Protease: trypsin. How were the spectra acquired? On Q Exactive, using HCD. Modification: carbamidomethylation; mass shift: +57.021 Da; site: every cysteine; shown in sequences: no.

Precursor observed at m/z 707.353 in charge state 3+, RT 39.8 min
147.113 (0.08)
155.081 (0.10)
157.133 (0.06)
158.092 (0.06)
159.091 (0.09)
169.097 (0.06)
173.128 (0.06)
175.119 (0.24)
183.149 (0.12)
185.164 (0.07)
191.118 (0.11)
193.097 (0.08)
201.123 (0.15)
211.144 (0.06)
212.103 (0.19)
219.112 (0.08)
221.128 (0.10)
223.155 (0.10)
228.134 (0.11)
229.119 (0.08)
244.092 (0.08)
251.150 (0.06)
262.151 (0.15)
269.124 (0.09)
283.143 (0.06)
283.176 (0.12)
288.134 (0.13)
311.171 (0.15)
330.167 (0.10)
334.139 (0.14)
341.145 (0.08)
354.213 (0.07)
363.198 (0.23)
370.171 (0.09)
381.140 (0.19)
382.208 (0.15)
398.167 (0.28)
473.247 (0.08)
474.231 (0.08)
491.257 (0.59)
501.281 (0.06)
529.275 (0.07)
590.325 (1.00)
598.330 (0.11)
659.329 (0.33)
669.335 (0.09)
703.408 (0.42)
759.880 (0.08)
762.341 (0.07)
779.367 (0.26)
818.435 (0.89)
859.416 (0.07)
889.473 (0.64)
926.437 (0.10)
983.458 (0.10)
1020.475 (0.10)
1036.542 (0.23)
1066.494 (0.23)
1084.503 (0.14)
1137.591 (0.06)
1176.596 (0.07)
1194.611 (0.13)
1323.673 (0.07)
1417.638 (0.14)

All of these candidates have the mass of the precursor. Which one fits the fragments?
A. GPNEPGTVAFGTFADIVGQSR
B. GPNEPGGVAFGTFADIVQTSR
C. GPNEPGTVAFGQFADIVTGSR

Choose B, GPNEPGGVAFGTFADIVQTSR.

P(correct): 0.99
Assigned peaks:
* 155.081 = b2
* 158.092 = y1-NH3
* 175.119 = y1
* 191.118 = internal AF-CO
* 201.123 = internal DI-CO
* 212.103 = internal PN
* 219.112 = internal AF
* 228.134 = internal VQ
* 229.119 = internal DI
* 244.092 = internal NE
* 262.151 = y2
* 269.124 = b3
* 311.171 = internal PGGV
* 334.139 = internal FAD
* 341.145 = internal PNE
* 363.198 = y3
* 370.171 = a4
* 381.140 = b4-NH3
* 382.208 = internal PGGVA
* 398.167 = b4
* 473.247 = y4-H2O
* 474.231 = y4-NH3
* 491.257 = y4
* 529.275 = internal PGGVAF
* 590.325 = y5
* 703.408 = y6
* 762.341 = b9-NH3
* 779.367 = b9
* 818.435 = y7
* 889.473 = y8
* 926.437 = b10
* 983.458 = b11
* 1036.542 = y9
* 1066.494 = b12-H2O
* 1084.503 = b12
* 1137.591 = y10
* 1176.596 = y11-H2O
* 1194.611 = y11
* 1323.673 = y12-H2O
* 1417.638 = b15